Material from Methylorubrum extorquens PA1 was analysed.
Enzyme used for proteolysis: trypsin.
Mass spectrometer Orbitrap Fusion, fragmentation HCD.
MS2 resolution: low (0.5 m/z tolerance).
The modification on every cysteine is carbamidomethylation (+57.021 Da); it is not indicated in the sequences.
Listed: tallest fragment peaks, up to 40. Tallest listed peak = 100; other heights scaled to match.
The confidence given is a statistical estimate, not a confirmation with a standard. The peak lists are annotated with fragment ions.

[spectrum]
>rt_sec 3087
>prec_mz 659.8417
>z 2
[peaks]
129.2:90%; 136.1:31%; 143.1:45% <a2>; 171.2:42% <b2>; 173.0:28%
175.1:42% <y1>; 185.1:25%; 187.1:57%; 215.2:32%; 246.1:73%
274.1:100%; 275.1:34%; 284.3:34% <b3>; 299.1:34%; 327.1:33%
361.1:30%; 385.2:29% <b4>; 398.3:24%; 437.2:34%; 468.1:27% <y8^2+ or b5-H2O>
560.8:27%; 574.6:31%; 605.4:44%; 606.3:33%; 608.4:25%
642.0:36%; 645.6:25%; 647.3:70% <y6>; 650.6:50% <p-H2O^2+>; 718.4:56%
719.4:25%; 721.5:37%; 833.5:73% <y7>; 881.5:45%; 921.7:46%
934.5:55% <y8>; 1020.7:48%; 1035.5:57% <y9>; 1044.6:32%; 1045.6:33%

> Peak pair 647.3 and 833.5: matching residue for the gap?
Gap of 186.2 observed, consistent with residue mass 186.1 for tryptophan (W).

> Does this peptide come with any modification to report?
None.

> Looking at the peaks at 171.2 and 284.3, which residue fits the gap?
Subtraction gives 113.1, which matches the residue mass of leucine or isoleucine (L/I) (113.1).

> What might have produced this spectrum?
GIITTWNTGAER
Reliability: almost certain